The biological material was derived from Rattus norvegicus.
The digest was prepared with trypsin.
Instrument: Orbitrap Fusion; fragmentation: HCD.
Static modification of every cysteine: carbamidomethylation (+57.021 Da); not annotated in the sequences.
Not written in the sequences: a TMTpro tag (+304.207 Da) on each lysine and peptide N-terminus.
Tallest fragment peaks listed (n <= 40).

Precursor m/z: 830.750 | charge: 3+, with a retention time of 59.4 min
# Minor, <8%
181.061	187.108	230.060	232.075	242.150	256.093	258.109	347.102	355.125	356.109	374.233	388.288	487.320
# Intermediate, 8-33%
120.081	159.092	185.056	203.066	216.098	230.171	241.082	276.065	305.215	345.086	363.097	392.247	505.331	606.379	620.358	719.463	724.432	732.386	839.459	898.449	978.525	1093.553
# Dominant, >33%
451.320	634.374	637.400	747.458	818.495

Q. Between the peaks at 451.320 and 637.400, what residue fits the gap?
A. That is a gap of 186.080, so it matches tryptophan (W) (residue mass 186.079).

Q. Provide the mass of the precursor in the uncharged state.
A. 2489.228 Da, the result of (m/z minus 1.00728) times 3.

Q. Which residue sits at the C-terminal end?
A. K (lysine).

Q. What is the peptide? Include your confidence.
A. SLELACDSQEDVDSWK
Conf.: firm

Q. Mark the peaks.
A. 159.092: imm(W), 185.056: DS-H2O internal, 203.066: DS internal, 216.098: SQ internal, 232.075: AC internal, 258.109: QE internal, 276.065: CD internal, 305.215: whole tag, 345.086: CDS-H2O internal, 347.102: ACD internal, 363.097: CDS internal, 392.247: b1, 451.320: y1, 487.320: b2-H2O, 505.331: b2, 606.379: a3, 634.374: b3, 637.400: y2, 719.463: a4, 724.432: y3, 747.458: b4, 818.495: b5, 839.459: y4, 978.525: b6, 1093.553: b7